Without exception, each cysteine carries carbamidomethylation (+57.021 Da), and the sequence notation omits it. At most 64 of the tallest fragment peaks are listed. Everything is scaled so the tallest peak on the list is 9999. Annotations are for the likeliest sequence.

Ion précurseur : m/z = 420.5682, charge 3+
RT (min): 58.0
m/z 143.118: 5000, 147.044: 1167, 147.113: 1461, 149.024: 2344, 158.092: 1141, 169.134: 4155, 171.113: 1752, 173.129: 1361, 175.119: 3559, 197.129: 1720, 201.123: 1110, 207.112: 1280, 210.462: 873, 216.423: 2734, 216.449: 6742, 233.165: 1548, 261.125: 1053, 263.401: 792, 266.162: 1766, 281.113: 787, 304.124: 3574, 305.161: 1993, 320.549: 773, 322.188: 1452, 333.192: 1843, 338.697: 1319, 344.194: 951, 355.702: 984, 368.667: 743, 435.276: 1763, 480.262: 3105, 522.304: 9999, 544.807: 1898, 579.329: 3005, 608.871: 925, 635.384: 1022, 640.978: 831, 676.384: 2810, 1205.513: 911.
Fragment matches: y1 +R = 175.12, y2 +F = 322.19, y3 +L = 435.28, y4 +S = 522.30, y5 +I = 635.38, b2 +HK = 266.16, y1-NH3 = 158.09, y2-NH3 = 305.16
Potential peptides:
1) HKPDFISLFR, probability 99%
Mods: none
Precursor mass error: +0.4 ppm
Intensity explained: 28%
Cleavages seen: 6 of 9
Protein: Nucleoporin 205 (NUP205, A0A3Q1N4S4)
Residues: 70-79
Protein's organism: Bos taurus
Stretches of unproven order: H1-K2, P3-F5

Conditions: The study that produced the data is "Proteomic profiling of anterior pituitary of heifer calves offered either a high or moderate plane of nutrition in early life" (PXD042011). The sample was prepared from Bos taurus. Conditions of this sample: material: anterior pituitary; treatment: high plane of nutrition; time: 21 weeks of age. Digest: trypsin. MS2 spectra: HCD, acquired on Q Exactive HF.